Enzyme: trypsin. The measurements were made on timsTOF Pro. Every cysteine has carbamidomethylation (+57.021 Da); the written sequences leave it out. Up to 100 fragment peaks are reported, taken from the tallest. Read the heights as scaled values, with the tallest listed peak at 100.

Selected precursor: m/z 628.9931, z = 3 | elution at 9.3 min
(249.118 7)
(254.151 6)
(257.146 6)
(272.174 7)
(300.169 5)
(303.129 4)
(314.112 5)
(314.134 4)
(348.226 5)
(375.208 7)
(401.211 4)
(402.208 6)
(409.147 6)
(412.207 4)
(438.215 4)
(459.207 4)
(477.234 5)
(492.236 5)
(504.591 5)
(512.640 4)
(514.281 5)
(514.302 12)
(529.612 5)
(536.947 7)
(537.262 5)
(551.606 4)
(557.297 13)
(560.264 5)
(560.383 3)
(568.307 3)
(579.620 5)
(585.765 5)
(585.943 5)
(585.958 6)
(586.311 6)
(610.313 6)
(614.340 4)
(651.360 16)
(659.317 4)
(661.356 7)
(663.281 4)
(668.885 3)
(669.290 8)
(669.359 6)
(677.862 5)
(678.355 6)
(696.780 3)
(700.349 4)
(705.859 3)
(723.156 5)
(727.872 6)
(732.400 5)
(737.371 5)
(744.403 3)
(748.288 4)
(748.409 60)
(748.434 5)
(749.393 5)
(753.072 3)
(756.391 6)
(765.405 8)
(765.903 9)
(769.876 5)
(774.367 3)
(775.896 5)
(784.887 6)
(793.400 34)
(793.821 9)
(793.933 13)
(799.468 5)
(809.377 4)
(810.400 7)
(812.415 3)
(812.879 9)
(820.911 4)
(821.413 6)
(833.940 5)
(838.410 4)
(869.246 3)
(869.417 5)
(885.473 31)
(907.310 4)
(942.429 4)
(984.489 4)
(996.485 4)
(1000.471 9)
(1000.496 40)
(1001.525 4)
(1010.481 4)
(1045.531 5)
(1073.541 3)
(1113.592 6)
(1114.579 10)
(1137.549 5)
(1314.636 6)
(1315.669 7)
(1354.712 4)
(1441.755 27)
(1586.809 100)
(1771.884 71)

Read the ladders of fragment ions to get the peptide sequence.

Precursor m/z 628.9931 at 3+ works out to 1883.957 Da neutral mass.

Starting from water plus a proton (19.018), the y series reads from the C-terminus:
y2 272.174: +253.156 = maybe P + R; order not shown
y3 401.211: +129.037 = E
y4 514.302: +113.091 = L/I
y5 651.360: +137.058 = H
y6 748.409: +97.049 = P
y? 1113.592: +365.183 = a gap, not read here
y? 1441.755: +328.163 = a gap, not read here
y? 1771.884: +330.129 = a gap, not read here
Going from the last y ion to the whole peptide (MH+): 113.08 = L/I

b ions in order from the N-terminus, measured from a proton (1.007):
b2 300.169: +299.162 = maybe L/I + W; order not shown
b? 659.317: +359.148 = a gap, not read here
b? 885.473: +226.156 = perhaps L/I + L/I
b? 1000.496: +115.023 = D
b? 1137.549: +137.053 = H

b 300.169 plus y 1771.884 differs from the neutral mass plus two protons by 186.08 = W
b 300.169 plus y 1441.755 differs from the neutral mass plus two protons by 144.05 = maybe G + S; order not shown
b 659.317 plus y 1441.755 differs from the neutral mass plus two protons by 215.10 = maybe N + T, or Q + S; order not shown
b 659.317 plus y 1113.592 differs from the neutral mass plus two protons by 113.06 = L/I
b 885.473 plus y 1113.592 differs from the neutral mass plus two protons by 113.09 = L/I

Together the steps give LW[144.05][215.10]LLDHPHLE[253.156], with each open stretch written as its mass. L stands for leucine or isoleucine, which have the same mass.

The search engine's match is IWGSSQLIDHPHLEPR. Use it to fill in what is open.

GS accounts for the 144.05 gap (calc. 144.053).
SQ accounts for the 215.10 gap (calc. 215.091).
PR accounts for the 253.156 gap (calc. 253.154).
The peptide's calculated mass is 1883.964 Da.

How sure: 0.99
Matched peaks: 272.174 y2 | 300.169 b2 | 303.129 internal SSQ | 401.211 y3 | 492.236 y8-17^2+ | 514.302 y4 | 557.297 y9^2+ | 651.360 y5 | 659.317 b6 | 669.359 y11-17^2+ | 677.862 y11^2+ | 748.409 y6 | 756.391 y13-17^2+ | 784.887 y14-17^2+ | 793.400 y14^2+ | 885.473 b8 | 1000.496 b9 | 1113.592 y9 | 1137.549 b10 | 1354.712 y11 | 1441.755 y12 | 1771.884 y15